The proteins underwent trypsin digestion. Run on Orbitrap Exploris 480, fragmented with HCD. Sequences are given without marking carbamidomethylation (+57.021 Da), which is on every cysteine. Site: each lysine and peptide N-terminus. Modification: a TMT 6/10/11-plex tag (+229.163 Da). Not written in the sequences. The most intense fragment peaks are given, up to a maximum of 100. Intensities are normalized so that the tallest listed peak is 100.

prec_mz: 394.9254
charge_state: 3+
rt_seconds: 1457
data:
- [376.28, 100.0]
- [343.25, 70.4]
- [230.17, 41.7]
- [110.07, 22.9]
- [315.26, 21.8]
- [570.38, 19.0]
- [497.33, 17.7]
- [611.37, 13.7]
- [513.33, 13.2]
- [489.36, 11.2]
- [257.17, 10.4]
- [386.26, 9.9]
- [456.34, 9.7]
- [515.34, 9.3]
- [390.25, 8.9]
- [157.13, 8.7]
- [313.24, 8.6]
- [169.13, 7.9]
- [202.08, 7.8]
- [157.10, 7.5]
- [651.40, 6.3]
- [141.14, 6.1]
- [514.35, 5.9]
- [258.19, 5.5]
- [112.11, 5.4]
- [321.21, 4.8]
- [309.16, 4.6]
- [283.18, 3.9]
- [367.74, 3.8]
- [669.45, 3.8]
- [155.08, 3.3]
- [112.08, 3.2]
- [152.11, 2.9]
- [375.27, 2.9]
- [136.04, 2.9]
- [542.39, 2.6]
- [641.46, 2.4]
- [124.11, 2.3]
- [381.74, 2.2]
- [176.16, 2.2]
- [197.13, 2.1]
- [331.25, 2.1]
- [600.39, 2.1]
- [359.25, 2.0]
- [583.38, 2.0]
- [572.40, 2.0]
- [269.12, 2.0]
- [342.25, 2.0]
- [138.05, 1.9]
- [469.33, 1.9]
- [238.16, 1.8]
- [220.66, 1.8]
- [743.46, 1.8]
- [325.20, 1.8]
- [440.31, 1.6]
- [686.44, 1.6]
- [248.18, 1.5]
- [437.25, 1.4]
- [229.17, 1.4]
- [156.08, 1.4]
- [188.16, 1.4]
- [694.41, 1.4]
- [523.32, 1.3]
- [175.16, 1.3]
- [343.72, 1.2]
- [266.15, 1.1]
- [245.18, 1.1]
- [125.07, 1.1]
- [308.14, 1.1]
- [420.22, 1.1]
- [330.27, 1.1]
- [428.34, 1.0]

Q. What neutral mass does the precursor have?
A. 1181.754 Da = 3 × (m/z − 1.00728).

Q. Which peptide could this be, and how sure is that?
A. IPGNT(-h2o)IK [0.90]

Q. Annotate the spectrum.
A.
mz,ion
155.08,int. PG
169.13,int. T(-h2o)I-CO
197.13,int. T(-h2o)I
230.17,tag ion
245.18,y2++
269.12,int. PGN
315.26,a1
343.25,b1
343.72,y4++
359.25,y1-NH3
376.28,y1
440.31,b2
469.33,a3
489.36,y2
497.33,b3
572.40,y3
583.38,a4
611.37,b4
686.44,y4
694.41,b5
743.46,y5

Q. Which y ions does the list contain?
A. y1, y2, y3, y4 and y5.

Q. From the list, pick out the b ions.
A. b1, b2, b3, b4 and b5.

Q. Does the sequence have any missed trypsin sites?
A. Zero.